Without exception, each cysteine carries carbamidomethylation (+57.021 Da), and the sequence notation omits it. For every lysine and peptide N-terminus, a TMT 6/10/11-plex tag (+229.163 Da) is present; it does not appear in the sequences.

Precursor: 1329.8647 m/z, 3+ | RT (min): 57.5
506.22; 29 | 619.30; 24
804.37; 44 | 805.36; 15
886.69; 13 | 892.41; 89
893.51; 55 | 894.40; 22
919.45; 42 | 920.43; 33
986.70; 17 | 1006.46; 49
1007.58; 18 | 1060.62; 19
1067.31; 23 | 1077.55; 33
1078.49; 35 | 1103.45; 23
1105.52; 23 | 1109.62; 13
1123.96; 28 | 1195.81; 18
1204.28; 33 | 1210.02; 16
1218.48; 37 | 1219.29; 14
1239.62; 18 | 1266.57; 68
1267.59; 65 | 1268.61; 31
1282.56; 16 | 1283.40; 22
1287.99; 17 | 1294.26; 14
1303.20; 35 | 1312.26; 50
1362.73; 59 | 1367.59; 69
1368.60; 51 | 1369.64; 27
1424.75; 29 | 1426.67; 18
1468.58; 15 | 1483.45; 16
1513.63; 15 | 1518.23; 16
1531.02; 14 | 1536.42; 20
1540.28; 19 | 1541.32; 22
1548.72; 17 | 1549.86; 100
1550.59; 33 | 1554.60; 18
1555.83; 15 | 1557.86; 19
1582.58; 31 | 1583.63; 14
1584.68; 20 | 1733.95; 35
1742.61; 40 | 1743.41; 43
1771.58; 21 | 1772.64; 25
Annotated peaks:
y4: 506.22
y5: 619.30
y7: 804.37
y7 isotope: 805.36
b5: 892.41
b5 isotope: 893.51
y8: 919.45
y9: 1006.46
y9 isotope: 1007.58
y10: 1077.55
b7: 1103.45
b17 2+: 1109.62
b8: 1266.57
b8 isotope: 1267.59
y23 2+: 1282.56
b9: 1367.59
b9 isotope: 1368.60
b10: 1424.75
y28 2+: 1548.72
y14: 1554.60
b12: 1582.58
b12 isotope: 1583.63
b13: 1742.61
b13 isotope: 1743.41
Candidate: VCECNPNYTGSACDCSLDTSTCEASN[Deamidated]GQICNGR (confidence 0.85)
PTMs: deamidation on N26; Molecular formula: C150[13C]4H244N47[15N]O64S6; Monoisotopic mass: 3986.5743 Da; Error: -0.5 ppm; Share of listed intensity explained: 47%; Backbone bonds with an ion: 15 of 32; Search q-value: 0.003; From protein: Integrin beta-1 (ITGB1, P05556); Position in protein: 578-610; Organism: Homo sapiens; Precursor neutral mass: 3986.572 Da; Residues whose order the peaks leave open: V1-N5, P6-N7, S11-A12, D14-L17, D18-T19, S20-E23, G27-Q28, C30-R33

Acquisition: In terms of species, the sample is from Homo sapiens. Conditions of this sample: fraction: 5. The peptides result from digestion with trypsin. The fragmentation method was CID, and the measurements were made on Orbitrap Fusion Lumos. Low-resolution MS/MS; allow 0.5 m/z on fragment masses.